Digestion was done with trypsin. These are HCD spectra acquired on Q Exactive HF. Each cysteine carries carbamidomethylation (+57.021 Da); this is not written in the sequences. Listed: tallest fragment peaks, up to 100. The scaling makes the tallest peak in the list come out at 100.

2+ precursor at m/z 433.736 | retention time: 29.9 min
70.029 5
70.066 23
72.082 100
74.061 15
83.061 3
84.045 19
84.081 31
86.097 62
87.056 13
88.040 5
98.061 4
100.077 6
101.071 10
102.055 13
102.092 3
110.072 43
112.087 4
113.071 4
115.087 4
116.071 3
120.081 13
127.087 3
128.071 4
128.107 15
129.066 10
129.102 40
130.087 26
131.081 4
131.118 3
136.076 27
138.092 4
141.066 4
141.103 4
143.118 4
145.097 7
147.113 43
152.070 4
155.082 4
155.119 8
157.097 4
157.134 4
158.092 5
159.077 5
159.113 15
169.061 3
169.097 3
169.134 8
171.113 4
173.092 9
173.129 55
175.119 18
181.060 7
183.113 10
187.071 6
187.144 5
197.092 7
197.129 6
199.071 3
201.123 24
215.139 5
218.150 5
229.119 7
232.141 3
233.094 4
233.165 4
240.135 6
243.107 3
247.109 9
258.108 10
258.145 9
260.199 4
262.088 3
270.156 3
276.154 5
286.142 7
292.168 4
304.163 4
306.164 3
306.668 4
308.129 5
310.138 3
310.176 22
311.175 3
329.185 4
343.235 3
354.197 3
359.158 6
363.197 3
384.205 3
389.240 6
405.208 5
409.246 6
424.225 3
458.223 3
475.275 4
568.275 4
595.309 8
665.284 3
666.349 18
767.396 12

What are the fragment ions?
147.113 (y1), 310.176 (y2), 409.246 (y3), 595.309 (y5), 666.349 (y6), 767.396 (y7), 384.205 (y7++), 201.123 (b2), 329.185 (b4), 458.223 (b5), 129.102 (y1-H2O), 130.087 (y1-NH3), 292.168 (y2-H2O), 183.113 (b2-H2O), 311.175 (b4-H2O), 173.129 (a2), 258.108 (AGE internal), 286.142 (GEV internal), 359.158 (TAGE internal), 72.082 (immonium V), 74.061 (immonium T), 84.045 (immonium E-H2O), 84.081 (immonium K-NH3), 102.055 (immonium E), 136.076 (immonium Y)

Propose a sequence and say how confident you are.
VTAGEVYK, near certain, 99%

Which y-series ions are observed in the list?
y1, y2, y3, y5, y6 and y7.